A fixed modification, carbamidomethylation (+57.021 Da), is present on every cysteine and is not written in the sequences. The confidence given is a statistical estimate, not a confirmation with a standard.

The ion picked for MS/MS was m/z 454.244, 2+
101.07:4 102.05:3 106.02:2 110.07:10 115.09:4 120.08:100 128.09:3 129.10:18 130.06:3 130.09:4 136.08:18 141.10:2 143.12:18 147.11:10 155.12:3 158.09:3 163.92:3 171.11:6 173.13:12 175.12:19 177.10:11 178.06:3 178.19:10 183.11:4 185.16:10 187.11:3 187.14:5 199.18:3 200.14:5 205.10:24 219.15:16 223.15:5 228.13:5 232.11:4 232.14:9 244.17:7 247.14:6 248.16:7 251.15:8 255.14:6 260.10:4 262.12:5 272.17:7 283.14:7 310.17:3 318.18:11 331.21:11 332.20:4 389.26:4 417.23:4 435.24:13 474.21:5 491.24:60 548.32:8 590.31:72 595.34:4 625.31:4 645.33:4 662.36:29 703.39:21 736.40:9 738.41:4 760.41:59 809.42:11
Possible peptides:
#1 FGLVCVGR (confidence 99%)
Modifications: only the fixed ones | Matched intensity: 58% | Bond coverage: 7 of 7 | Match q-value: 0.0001 | Source protein: Nicotinamide/nicotinic acid mononucleotide adenylyltransferase 3 (NMNAT3, Q96T66) | Location: 160-167 | Organism: Homo sapiens
Marked peaks:
| m/z | ion |
|---|---|
| 175.12 | y1 |
| 232.14 | y2 |
| 331.21 | y3 |
| 491.24 | y4 |
| 590.31 | y5 |
| 703.39 | y6 |
| 760.41 | y7 |
| 205.10 | b2 |
| 318.18 | b3 |
| 158.09 | y1-NH3 |
| 474.21 | y4-NH3 |
| 177.10 | a2 |
| 143.12 | int(GL-CO) |
| 171.11 | int(GL) |
| 232.11 | int(VC-CO) |
| 260.10 | int(VC) |
| 120.08 | immonium F |

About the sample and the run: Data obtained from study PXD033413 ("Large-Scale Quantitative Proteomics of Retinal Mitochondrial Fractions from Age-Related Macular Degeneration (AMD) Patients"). The biological source of the sample is Homo sapiens. Sample conditions: material: retinal pigment epithelium, organelle-enriched fraction; clinical group: no AMD (Minnesota Grading System stage 1). Protease for the digest: trypsin. Spectra were acquired on Orbitrap Fusion Lumos.